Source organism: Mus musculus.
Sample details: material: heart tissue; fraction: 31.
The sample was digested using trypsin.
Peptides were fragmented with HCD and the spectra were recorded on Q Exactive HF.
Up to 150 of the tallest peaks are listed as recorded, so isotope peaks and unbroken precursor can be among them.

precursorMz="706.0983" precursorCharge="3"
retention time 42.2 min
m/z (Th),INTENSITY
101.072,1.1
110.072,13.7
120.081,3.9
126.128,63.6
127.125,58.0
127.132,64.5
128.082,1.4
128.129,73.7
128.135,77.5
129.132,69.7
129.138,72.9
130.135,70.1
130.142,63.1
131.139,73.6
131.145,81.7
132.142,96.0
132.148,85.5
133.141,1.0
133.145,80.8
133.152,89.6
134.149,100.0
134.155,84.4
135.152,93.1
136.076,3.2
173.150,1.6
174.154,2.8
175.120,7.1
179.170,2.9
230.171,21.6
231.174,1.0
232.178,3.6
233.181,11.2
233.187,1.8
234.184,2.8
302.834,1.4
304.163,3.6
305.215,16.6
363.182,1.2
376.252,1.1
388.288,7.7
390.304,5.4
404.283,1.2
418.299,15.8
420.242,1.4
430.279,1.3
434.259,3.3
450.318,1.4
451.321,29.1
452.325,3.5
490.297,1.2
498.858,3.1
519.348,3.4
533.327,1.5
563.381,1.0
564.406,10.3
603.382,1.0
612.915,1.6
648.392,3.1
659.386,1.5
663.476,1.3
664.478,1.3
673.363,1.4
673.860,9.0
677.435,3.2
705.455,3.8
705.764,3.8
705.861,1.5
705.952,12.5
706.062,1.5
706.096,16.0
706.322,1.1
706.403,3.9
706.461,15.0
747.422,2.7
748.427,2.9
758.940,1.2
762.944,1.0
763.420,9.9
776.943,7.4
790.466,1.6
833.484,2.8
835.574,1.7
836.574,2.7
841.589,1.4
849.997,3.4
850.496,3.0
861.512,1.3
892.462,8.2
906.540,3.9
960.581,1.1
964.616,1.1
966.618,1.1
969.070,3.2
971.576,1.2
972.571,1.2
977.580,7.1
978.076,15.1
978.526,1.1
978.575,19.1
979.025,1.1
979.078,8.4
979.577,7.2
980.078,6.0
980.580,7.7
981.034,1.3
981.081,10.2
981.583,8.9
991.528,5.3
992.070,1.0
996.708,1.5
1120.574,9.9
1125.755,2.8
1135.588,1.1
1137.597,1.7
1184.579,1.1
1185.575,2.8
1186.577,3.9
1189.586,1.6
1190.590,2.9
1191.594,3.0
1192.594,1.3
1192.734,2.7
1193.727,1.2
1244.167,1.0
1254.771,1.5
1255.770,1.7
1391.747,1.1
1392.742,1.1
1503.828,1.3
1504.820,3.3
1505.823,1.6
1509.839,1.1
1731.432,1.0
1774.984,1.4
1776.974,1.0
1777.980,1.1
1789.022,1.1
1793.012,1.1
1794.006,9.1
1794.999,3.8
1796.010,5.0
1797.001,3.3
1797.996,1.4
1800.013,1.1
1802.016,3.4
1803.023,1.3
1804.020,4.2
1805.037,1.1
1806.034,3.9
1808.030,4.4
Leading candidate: (+304.21)-DLSELEEK(+304.21)LK(+304.21) 99%
Theoretical neutral mass: 2115.2609 Da | Precursor error: +5.8 ppm | Share of listed intensity explained: 78% | Backbone bonds with an ion: 6 of 9 | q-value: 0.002 | Source protein: Leucine carboxyl methyltransferase 1 (Lcmt1, A2RTH5) | Residues: 172-181 | Protein's organism: Mus musculus | Order not shown by the fragments: S3-E6
Fragment annotation: 126.128 reporter, 127.125 reporter, 127.132 reporter, 128.129 reporter, 128.135 reporter, 129.132 reporter, 129.138 reporter, 130.135 reporter, 130.142 reporter, 131.139 reporter, 131.145 reporter, 132.142 reporter, 132.148 reporter, 133.141 reporter, 133.145 reporter, 133.152 reporter, 134.149 reporter, 134.155 reporter, 135.152 reporter, 305.215 tag ion, 420.242 b1, 451.321 y1, 452.325 y1+i, 498.858 y3^2, 533.327 b2, 563.381 y4^2, 564.406 y2, 706.096 p^3, 776.943 b8^2, 833.484 b9^2, 991.528 b6, 996.708 y3, 1120.574 b7, 1125.755 y4